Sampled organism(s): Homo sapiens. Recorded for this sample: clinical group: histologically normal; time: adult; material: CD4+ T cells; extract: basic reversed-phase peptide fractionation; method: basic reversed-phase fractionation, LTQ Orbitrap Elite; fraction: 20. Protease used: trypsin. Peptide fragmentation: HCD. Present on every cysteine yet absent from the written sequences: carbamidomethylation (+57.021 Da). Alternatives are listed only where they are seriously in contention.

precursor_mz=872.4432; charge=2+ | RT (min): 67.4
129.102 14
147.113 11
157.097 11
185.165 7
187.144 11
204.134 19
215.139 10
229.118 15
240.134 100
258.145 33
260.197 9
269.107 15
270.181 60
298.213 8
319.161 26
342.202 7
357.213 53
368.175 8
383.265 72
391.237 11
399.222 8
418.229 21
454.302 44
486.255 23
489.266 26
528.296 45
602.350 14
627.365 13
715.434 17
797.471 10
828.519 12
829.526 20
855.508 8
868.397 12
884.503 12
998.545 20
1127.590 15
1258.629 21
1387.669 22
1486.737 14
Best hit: (carb)-TIVEMENSGLVHMLK - 0.99
Modifications: carbamylation on the N-terminus
Calculated monoisotopic mass: 1742.8695 Da
Precursor error: +1.3 ppm
Intensity explained: 60%
Cleavages seen: 12 of 14
Neutral mass: 1742.872 Da
Residues the ladder does not order: T1-I2, G9-L10
Ion assignments:
129.102 14 y1-H2O
147.113 11 y1
157.097 11 ?
185.165 7 ?
187.144 11 ?
204.134 19 ?
215.139 10 ?
229.118 15 internal-VE
240.134 100 b2-H2O
258.145 33 b2
260.197 9 y2
269.107 15 internal-HM
270.181 60 internal-GLV
298.213 8 ?
319.161 26 ?
342.202 7 internal-IVE
357.213 53 b3
368.175 8 internal-VHM
383.265 72 ?
391.237 11 y3
399.222 8 ?
418.229 21 ?
454.302 44 ?
486.255 23 b4
489.266 26 ?
528.296 45 y4
602.350 14 ?
627.365 13 y5
715.434 17 ?
797.471 10 y7
828.519 12 ?
829.526 20 ?
855.508 8 ?
868.397 12 ?
884.503 12 y8
998.545 20 y9
1127.590 15 y10
1258.629 21 y11
1387.669 22 y12
1486.737 14 y13